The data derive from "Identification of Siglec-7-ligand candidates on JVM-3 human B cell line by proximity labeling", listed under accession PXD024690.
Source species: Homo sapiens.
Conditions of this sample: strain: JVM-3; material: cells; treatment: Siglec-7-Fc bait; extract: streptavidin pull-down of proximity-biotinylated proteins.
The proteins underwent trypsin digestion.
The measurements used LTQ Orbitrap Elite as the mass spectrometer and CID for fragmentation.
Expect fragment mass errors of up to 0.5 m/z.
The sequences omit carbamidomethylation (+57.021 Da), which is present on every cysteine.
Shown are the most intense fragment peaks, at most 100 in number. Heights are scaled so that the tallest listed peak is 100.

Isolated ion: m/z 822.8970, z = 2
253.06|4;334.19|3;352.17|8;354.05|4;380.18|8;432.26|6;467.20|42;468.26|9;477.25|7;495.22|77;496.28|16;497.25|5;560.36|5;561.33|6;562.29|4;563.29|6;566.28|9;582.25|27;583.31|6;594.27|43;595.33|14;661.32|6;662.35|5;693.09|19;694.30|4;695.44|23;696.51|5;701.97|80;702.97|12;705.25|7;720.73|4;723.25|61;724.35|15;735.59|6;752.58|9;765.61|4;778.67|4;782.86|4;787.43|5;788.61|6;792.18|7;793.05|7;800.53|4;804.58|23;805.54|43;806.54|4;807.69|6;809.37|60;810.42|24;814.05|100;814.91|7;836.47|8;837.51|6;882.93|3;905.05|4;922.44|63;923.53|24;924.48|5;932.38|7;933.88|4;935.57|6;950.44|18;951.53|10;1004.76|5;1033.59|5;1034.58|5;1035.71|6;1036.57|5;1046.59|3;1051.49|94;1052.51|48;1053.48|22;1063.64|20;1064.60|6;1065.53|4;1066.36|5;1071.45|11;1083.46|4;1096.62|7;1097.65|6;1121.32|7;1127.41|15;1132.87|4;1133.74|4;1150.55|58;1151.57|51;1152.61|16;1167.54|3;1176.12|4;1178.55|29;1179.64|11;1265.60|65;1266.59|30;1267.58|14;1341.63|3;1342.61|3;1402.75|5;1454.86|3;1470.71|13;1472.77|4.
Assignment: (fo)-LTHDVELNLDYER
Confidence: medium
Other contenders: LT(fo)HDVELNLDYER, very low
The doubt is over which residue is modified.
From protein: Transferrin receptor protein 1 (TFRC, P02786); Position in protein: 601-613; Taxon: Homo sapiens
Matched peaks under the best match: p-H2O^2 at 814.05, y8 at 1051.49, y11^2 at 701.97, b4 at 495.22, y10 at 1265.60, y7 at 922.44, b6 at 723.25, y6 at 809.37, y9 at 1150.55, y9 M+1 at 1151.57, y8 M+1 at 1052.51, b5 at 594.27, y3 at 467.20, y10 M+1 at 1266.59, b10 at 1178.55, y4 at 582.25, y6 M+1 at 810.42, y7 M+1 at 923.53, y5 at 695.44, b9 at 1063.64, b8 at 950.44, b4 M+1 at 496.28, b6 M+1 at 724.35, b5 M+1 at 595.33, b12 at 1470.71, b10 M+1 at 1179.64, b8 M+1 at 951.53, y3 M+1 at 468.26, y12^2 at 752.58, a5 at 566.28, b3 at 380.18, b7 at 836.47, a3 at 352.17, b6-H2O at 705.25, b4-H2O at 477.25, b8-H2O at 932.38, b9 M+1 at 1064.60, y4 M+1 at 583.31, y5 M+1 at 696.51, y11 at 1402.75, b11 at 1341.63, b9-NH3 at 1046.59, b11 M+1 at 1342.61